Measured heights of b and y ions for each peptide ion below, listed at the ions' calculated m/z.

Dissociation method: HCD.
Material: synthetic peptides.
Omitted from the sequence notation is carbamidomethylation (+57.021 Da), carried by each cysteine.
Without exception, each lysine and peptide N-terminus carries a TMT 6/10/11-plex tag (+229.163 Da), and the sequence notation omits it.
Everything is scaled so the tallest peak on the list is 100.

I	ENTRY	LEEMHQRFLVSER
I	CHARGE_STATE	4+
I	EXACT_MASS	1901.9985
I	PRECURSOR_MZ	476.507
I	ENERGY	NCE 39
| Ion m/z | norm. int. (%) | Annotation |
| --- | --- | --- |
| 175.12 | 66 | y1 |
| 304.16 | 8 | y2 |
| 343.25 | 38 | b1 |
| 385.20 | 27 | b7^3 |
| 391.19 | 66 | y3 |
| 434.23 | 9 | b8^3 |
| 434.90 | 5 | y10^3 |
| 435.22 | 7 | b5^2 |
| 453.76 | 16 | y7^2 |
| 471.92 | 8 | b9^3 |
| 472.30 | 79 | b2 |
| 490.26 | 43 | y4 |
| 499.25 | 6 | b6^2 |
| 517.79 | 74 | y8^2 |
| 577.30 | 16 | b7^2 |
| 586.32 | 80 | y9^2 |
| 601.34 | 100 | b3 |
| 603.35 | 19 | y5 |
| 650.84 | 8 | b8^2 |
| 651.84 | 18 | y10^2 |
| 707.38 | 12 | b9^2 |
| 716.36 | 6 | y11^2 |
| 732.38 | 28 | b4 |
| 750.41 | 14 | y6 |
| 780.88 | 6 | y12^2 |
| 869.44 | 3 | b5 |
| 997.50 | 2 | b6 |

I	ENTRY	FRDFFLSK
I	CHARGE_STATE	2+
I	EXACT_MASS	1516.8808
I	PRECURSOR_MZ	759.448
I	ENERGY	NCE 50
| Ion m/z | norm. int. (%) | Annotation |
| --- | --- | --- |
| 376.28 | 55 | y1 |
| 377.24 | 100 | b1 |
| 463.31 | 45 | y2 |
| 533.34 | 50 | b2 |
| 576.39 | 64 | y3 |
| 648.37 | 41 | b3 |
| 723.46 | 9 | y4 |
| 795.44 | 9 | b4 |
| 870.53 | 9 | y5 |
| 942.50 | 14 | b5 |
| 985.56 | 5 | y6 |
| 1055.59 | 5 | b6 |
| 1142.62 | 9 | b7 |

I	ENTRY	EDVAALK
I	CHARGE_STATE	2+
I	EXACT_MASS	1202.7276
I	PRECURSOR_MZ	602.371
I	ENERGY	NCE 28
| Ion m/z | norm. int. (%) | Annotation |
| --- | --- | --- |
| 359.21 | 38 | b1 |
| 376.28 | 59 | y1 |
| 474.24 | 100 | b2 |
| 489.36 | 21 | y2 |
| 560.40 | 24 | y3 |
| 573.31 | 42 | b3 |
| 631.43 | 46 | y4 |
| 644.35 | 22 | b4 |
| 715.38 | 22 | b5 |
| 730.50 | 58 | y5 |
| 828.47 | 21 | b6 |
| 845.53 | 21 | y6 |